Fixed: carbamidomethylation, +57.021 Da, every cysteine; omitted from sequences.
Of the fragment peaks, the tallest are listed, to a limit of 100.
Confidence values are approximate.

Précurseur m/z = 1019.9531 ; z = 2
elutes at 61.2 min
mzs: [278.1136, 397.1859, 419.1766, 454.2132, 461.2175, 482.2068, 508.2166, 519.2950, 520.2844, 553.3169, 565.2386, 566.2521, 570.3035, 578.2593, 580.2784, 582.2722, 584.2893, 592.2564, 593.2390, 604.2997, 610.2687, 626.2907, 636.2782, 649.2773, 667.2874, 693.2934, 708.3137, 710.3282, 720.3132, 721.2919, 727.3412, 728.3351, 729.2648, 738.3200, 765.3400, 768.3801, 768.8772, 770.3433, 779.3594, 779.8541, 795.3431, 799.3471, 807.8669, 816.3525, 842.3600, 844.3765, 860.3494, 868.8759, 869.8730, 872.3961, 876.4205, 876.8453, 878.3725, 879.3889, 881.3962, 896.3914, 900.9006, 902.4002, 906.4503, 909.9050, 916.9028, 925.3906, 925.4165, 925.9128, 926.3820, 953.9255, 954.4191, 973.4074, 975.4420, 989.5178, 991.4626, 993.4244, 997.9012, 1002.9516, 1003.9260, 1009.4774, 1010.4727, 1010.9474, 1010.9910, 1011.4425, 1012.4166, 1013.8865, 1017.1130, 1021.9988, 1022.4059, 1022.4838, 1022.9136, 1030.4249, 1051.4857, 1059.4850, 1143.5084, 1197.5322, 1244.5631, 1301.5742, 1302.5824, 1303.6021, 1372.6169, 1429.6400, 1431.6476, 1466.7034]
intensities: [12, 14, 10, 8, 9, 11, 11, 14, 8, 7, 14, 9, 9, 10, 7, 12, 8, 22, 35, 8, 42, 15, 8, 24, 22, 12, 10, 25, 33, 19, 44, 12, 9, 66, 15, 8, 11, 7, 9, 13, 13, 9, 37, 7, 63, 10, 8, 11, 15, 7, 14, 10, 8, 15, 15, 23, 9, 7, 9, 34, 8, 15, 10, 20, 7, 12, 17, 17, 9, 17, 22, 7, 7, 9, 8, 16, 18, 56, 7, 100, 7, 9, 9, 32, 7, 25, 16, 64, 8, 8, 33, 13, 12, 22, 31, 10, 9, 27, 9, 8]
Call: GYGFGQGAGTLGMDTGEHLGN (99%)
Mods: none; Formula: C86H127N25O31S; Calculated mass: 2037.8851 Da; Precursor error: +3.2 ppm; Explained intensity: 68%; Precursor neutral mass: 2037.892 Da; Termini: one end was not made by the enzyme; Residues the ladder does not order: G1-Y2, G16-H18
Peak annotations: {"b3": 278.1136, "b5": 482.2068, "a6": 582.2722, "b6-H2O": 592.2564, "b6-NH3": 593.2390, "b6": 610.2687, "y6": 626.2907, "b7-H2O": 649.2773, "b7": 667.2874, "a8": 710.3282, "b8-H2O": 720.3132, "b8-NH3": 721.2919, "y7": 727.3412, "b8": 738.3200, "y16-H2O^2": 770.3433, "y16^2": 779.3594, "y16^2 M+1": 779.8541, "b9": 795.3431, "y17-NH3^2": 799.3471, "y17^2": 807.8669, "y8": 842.3600, "b18-NH3^2": 860.3494, "b18^2": 868.8759, "y18-H2O^2": 872.3961, "b10-H2O": 878.3725, "y18^2": 881.3962, "b10": 896.3914, "y19-H2O^2": 900.9006, "y19^2": 909.9050, "b19-NH3^2": 916.9028, "b19^2": 925.4165, "b19^2 M+1": 925.9128, "b20^2": 953.9255, "b20^2 M+1": 954.4191, "y9": 973.4074, "b11-H2O": 991.4626, "b11": 1009.4774, "b11 M+1": 1010.4727, "precursor-H2O^2": 1010.9474, "precursor-NH3^2": 1011.4425, "y10-H2O": 1012.4166, "y10": 1030.4249, "y11": 1143.5084, "b13": 1197.5322, "y12": 1244.5631, "y13": 1301.5742, "y13 M+1": 1302.5824, "y14": 1372.6169, "y15": 1429.6400}

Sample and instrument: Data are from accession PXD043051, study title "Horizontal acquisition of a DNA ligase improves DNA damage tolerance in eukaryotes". organism=Adineta vaga. The proteins underwent trypsin digestion. Which instrument? timsTOF Pro.